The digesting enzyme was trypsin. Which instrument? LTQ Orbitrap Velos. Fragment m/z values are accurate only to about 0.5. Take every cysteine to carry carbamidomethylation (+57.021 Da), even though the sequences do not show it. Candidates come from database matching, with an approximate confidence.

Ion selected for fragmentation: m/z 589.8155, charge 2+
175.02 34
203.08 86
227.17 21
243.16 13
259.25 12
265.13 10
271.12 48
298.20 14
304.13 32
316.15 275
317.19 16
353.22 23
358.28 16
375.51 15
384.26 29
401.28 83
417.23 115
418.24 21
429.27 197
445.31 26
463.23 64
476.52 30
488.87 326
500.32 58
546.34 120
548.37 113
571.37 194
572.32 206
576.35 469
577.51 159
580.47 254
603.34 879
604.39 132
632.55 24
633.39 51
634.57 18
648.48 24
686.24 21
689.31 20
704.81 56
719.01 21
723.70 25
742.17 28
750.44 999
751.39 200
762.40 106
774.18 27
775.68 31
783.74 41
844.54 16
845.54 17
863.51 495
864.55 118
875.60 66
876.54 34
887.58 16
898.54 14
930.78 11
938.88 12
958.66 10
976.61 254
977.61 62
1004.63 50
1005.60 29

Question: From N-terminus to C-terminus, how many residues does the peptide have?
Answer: Peptide length = 10 residues.

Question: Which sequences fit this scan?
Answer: AMILFGEIER
Confidence: 99%

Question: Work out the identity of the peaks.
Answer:
203.08,b2
298.20,b3-H2O
304.13,y2
316.15,b3
401.28,a4
417.23,y3
418.24,y3 M+1
429.27,b4
488.87,y8²⁺
546.34,y4
548.37,a5
576.35,b5
577.51,b5 M+1
603.34,y5
604.39,y5 M+1
633.39,b6
634.57,b6 M+1
750.44,y6
751.39,y6 M+1
762.40,b7
863.51,y7
864.55,y7 M+1
875.60,b8
876.54,b8 M+1
976.61,y8
977.61,y8 M+1
1004.63,b9
1005.60,b9 M+1

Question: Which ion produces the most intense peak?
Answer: mz=750.44; ion=y6; description=the last 6 residues (FGEIER), charge 1+

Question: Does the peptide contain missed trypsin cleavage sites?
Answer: The peptide contains none.